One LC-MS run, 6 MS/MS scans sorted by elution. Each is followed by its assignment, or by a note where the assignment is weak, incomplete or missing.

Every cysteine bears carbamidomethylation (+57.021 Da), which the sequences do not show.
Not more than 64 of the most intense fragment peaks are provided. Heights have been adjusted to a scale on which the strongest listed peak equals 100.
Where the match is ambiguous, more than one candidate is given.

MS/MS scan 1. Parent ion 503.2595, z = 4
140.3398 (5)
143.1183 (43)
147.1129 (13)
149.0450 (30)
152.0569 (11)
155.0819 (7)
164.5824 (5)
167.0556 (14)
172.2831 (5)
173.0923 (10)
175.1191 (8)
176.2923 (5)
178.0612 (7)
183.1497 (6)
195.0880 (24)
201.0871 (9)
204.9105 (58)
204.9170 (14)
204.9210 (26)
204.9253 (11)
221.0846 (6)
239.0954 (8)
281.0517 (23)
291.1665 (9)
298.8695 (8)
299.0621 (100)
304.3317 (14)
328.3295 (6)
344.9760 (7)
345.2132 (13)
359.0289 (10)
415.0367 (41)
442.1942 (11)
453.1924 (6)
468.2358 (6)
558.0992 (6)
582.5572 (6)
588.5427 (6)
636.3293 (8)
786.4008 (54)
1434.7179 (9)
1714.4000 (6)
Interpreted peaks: no assignments
Top candidate: unidentified
Precursor neutral mass: 2009.009 Da

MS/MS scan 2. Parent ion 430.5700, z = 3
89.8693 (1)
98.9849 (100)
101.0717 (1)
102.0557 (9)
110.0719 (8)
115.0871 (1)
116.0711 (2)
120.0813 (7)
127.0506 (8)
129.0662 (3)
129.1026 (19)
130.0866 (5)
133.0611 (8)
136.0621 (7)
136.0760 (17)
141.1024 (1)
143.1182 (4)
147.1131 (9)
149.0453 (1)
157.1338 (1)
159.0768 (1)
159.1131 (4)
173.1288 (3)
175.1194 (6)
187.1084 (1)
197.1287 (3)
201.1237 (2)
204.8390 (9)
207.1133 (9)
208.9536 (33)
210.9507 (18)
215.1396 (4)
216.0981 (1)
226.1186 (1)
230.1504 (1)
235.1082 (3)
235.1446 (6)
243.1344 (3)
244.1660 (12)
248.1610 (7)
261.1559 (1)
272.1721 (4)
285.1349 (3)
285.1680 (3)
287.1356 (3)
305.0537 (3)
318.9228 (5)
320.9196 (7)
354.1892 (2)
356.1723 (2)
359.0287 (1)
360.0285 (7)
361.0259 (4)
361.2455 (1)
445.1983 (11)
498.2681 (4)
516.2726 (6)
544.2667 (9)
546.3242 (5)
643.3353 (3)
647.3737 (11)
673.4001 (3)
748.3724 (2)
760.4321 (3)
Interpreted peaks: {"147.1131": "y1", "248.1610": "y2", "361.2455": "y3", "546.3242": "y6", "647.3737": "y7", "285.1680": "b2", "445.1983": "b3", "544.2667": "b4", "643.3353": "b5", "129.1026": "y1-H2O", "130.0866": "y1-NH3", "230.1504": "y2-H2O", "116.0711": "y2-NH3++", "516.2726": "a4", "101.0717": "immonium Q"}
Top candidate: RQCVVTGGALTK
Probability: 95%
Not ruled out: none
Cleavages seen: 8 of 11; Precursor neutral mass: 1288.688 Da

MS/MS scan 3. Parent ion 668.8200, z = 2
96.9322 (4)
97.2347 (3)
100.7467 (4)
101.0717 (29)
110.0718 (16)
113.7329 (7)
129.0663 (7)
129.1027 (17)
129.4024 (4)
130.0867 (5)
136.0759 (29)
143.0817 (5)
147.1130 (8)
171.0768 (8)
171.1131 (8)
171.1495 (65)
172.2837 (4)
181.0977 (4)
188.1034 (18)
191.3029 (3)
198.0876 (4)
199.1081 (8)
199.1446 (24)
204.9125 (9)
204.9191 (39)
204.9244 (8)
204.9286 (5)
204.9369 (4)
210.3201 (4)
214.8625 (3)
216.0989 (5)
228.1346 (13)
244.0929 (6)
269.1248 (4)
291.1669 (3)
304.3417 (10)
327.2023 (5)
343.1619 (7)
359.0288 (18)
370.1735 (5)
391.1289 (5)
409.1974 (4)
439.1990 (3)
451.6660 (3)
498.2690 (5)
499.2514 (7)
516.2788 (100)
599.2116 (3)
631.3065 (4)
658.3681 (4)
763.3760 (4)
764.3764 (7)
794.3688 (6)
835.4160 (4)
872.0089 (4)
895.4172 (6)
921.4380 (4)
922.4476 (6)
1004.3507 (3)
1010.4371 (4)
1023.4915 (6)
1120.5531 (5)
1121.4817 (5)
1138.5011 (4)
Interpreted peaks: {"147.1130": "y1", "516.2788": "y5", "631.3065": "y6", "794.3688": "y7", "895.4172": "y8", "1010.4371": "y9", "1138.5011": "y10", "199.1446": "b2", "327.2023": "b3", "129.1027": "y1-H2O", "130.0867": "y1-NH3", "498.2690": "y5-H2O", "499.2514": "y5-NH3", "1121.4817": "y10-NH3", "171.1495": "a2", "188.1034": "int(NT-CO)", "198.0876": "int(NT-H2O)", "216.0989": "int(NT)", "228.1346": "int(VQ)", "244.0929": "int(QD)", "269.1248": "int(PGN)", "343.1619": "int(VQD)", "370.1735": "int(PGNT)", "101.0717": "immonium Q", "136.0759": "immonium Y"}
Top candidate: VVQDTYDPGNTK
Probability: 95%
Not ruled out: none
Cleavages seen: 7 of 11; Precursor neutral mass: 1335.625 Da

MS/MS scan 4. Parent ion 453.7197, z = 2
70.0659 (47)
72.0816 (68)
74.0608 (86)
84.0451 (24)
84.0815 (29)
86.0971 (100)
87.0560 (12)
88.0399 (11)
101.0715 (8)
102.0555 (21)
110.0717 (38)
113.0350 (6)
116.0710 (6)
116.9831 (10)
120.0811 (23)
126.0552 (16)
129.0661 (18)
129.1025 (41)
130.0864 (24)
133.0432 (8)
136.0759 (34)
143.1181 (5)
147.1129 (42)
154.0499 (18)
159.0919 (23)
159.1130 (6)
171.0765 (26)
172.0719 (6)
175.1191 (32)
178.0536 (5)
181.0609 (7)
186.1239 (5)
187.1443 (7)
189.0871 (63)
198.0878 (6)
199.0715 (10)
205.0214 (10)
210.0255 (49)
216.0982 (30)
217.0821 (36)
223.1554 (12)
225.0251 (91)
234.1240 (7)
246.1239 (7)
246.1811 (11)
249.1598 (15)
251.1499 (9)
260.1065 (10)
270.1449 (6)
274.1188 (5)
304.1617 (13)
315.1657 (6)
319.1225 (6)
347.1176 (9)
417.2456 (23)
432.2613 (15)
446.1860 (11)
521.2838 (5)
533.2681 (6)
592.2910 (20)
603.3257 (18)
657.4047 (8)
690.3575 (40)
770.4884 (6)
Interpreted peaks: {"175.1191": "y1", "304.1617": "y2", "417.2456": "y3", "603.3257": "y4", "690.3575": "y5", "217.0821": "b2", "199.0715": "b2-H2O", "189.0871": "a2", "84.0451": "immonium E-H2O", "86.0971": "immonium L/I", "102.0555": "immonium E", "159.0919": "immonium W"}
Top candidate: SESWIER
Probability: 80%
Not ruled out: something else, 20%
Precursor neutral mass: 905.425 Da

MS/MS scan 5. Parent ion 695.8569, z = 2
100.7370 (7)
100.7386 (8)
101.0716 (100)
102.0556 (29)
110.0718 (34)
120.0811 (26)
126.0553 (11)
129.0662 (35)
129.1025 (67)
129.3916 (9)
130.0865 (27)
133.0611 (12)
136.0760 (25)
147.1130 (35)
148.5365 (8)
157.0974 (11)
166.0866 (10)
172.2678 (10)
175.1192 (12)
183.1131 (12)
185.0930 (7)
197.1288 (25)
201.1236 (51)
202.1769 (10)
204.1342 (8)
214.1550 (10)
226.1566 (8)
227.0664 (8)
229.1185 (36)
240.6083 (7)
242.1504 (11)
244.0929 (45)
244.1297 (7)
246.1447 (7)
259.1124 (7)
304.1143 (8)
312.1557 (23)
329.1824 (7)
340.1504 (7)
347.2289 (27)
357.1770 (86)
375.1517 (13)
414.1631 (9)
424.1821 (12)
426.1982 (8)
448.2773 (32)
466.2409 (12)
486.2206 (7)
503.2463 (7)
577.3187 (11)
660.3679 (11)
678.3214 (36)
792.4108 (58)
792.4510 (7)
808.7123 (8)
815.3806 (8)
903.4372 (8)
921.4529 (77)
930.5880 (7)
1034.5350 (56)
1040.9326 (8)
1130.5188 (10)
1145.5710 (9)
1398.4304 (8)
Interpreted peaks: {"147.1130": "y1", "347.2289": "y3", "448.2773": "y4", "577.3187": "y5", "792.4108": "y7", "921.4529": "y8", "1034.5350": "y9", "229.1185": "b2", "357.1770": "b3", "129.1025": "y1-H2O", "130.0865": "y1-NH3", "903.4372": "y8-H2O", "1145.5710": "y10-NH3", "340.1504": "b3-NH3", "201.1236": "a2", "329.1824": "a3", "214.1550": "int(QI-CO)", "242.1504": "int(QI)", "244.0929": "int(DQ)", "486.2206": "int(DQIE)", "101.0716": "immonium Q", "102.0556": "immonium E"}
Top candidate: LDQIESQETSLK
Probability: 99%
Not ruled out: none
Cleavages seen: 8 of 11; Precursor neutral mass: 1389.699 Da

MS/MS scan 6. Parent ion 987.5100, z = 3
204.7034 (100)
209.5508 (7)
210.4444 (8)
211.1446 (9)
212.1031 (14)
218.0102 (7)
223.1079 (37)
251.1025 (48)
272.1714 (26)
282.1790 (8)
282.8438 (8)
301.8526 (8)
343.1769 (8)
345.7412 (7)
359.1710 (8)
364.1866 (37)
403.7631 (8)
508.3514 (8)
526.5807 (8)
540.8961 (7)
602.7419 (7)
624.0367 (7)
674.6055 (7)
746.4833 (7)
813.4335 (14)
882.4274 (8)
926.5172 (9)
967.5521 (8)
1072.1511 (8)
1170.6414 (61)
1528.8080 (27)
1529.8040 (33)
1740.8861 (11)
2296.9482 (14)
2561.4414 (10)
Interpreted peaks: {"272.1714": "y2", "813.4335": "y7", "926.5172": "y8", "1170.6414": "y10", "1528.8080": "y13", "1740.8861": "y15", "251.1025": "b2", "364.1866": "b3", "223.1079": "a2", "212.1031": "int(PN)", "359.1710": "int(PNF)", "1529.8040": "y13 isotope"}
Top candidate: SYLVNGNIYPVPDPNFPFLGVHFTPR
Probability: 90%
Not ruled out: none
Cleavages seen: 8 of 25; Precursor neutral mass: 2959.508 Da

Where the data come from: Proteolysis was carried out with trypsin. Data were collected on Q Exactive.